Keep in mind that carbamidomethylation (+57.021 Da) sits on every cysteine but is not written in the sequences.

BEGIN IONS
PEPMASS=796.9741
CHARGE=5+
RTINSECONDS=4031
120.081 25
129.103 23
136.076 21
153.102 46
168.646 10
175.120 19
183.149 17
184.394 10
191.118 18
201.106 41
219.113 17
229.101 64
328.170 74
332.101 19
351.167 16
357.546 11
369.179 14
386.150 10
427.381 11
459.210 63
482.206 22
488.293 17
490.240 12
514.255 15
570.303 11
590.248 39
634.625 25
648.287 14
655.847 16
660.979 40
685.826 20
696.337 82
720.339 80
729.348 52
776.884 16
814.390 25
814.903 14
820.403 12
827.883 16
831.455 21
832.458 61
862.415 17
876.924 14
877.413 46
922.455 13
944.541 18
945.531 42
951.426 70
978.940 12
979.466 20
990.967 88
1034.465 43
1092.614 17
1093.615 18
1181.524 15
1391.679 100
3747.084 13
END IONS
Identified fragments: y1 (175.120) | y4 (488.293) | y7 (862.415) | y9 (1034.465) | y10 (1181.524) | y12 (1391.679) | y12++ (696.337) | y15++ (876.924) | y17++ (990.967) | y17+++ (660.979) | b2 (219.113) | b5 (570.303) | b9 (922.455) | b10 (979.466) | b10++ (490.240) | b13++ (685.826) | b14++ (729.348) | b18++ (951.426) | b18+++ (634.625) | b2-H2O (201.106) | b14-H2O++ (720.339) | b15-H2O++ (776.884) | a2 (191.118) | int PM (229.101) | int VPM (328.170) | int CNG (332.101) | int PMVM (459.210) | int PMVMM (590.248) | imm F (120.081) | imm Y (136.076)
Hits:
  AFITHAGSHGVYESICNGVPMVMMPLFGDQMDNAKR | 90%
Modifications: only the fixed ones | Matched intensity: 67% | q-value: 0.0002

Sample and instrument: Origin (species): Homo sapiens. The digestion used trypsin. For these measurements the instrument was Q Exactive HF.